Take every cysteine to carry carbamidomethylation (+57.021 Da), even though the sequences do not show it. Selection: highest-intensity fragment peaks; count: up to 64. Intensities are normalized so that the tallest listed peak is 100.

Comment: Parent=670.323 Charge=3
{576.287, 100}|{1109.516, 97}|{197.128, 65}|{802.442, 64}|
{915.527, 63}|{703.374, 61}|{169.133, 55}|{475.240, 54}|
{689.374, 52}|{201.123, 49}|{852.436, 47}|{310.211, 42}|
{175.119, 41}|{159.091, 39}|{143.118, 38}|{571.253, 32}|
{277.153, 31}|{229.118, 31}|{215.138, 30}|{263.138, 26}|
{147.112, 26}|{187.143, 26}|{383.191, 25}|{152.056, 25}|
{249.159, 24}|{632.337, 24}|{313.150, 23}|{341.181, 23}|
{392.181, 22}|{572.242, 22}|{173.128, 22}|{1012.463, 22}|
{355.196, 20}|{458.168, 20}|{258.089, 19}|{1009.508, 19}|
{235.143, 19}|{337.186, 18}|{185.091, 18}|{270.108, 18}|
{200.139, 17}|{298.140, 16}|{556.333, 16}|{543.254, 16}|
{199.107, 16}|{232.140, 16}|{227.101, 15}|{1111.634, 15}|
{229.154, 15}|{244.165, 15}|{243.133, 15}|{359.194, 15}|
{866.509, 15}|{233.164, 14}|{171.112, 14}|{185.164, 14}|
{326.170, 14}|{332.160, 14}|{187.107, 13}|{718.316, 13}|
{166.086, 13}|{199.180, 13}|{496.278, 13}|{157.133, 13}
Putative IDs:
1) EGTILANNSPCYITGWGR | 0.90
Theoretical neutral mass: 2007.9473 Da; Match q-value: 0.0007; Protein match: Chymotrypsin-like elastase family member 1 (Cela1, Q91X79); Measured neutral mass: 2007.947 Da
What each peak is: 159.091: imm. W, 175.119: y(1)+, 232.140: y(2)+, 270.108: b(3)-H2O+, 383.191: b(4)-H2O+, 475.240: y(4)+, 496.278: b(5)-H2O+, 576.287: y(5)+, 689.374: y(6)+, 852.436: y(7)+, 1012.463: y(8)+, 1109.516: y(9)+

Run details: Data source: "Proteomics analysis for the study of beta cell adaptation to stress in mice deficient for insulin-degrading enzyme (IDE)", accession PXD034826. Sample organism: Mus musculus. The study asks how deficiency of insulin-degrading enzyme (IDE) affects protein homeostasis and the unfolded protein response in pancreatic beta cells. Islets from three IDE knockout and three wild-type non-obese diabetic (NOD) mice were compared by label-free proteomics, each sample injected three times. Sample details: strain: NOD; material: pancreatic islets. Enzyme: trypsin. Tandem mass spectra were obtained on timsTOF. Where isotope peaks gave a fragment's charge, it was converted to its singly charged m/z.